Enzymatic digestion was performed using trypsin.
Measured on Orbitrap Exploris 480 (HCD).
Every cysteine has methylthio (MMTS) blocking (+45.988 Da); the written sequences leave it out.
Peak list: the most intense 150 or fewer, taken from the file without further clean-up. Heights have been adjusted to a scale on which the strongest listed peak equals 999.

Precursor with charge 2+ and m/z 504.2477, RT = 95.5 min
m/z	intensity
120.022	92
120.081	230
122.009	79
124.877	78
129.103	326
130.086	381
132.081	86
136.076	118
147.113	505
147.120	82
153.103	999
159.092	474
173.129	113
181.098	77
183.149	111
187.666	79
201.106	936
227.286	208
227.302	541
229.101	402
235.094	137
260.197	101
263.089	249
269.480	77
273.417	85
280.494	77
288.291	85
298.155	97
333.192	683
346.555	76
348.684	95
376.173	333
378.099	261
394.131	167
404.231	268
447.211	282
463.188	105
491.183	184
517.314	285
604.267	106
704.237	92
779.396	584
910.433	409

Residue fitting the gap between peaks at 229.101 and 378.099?
Spacing 148.998 -> cysteine (C) with methylthio (MMTS) blocking, residue mass 148.997.

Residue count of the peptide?
A total of 8 residues.

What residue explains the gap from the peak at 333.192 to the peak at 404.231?
The difference is 71.039, which corresponds to alanine (A), residue mass 71.037.

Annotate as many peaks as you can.
y1 +K 147.11, y2 +W 333.19, y3 +A 404.23, y4 +L 517.31, y6 +CI 779.40, y7 +M 910.43, b2 +PM 229.10, b3 +C 378.10, b4 +I 491.18, b5 +L 604.27, y1-H2O 129.10, y1-NH3 130.09, y7-NH3²⁺ 447.21, a2 201.11, a4 463.19, int CI-CO 235.09, int CI 263.09, int CIL 376.17, int MCI 394.13, Imm-W 159.09

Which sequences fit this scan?
PMCILAWK, probability 99%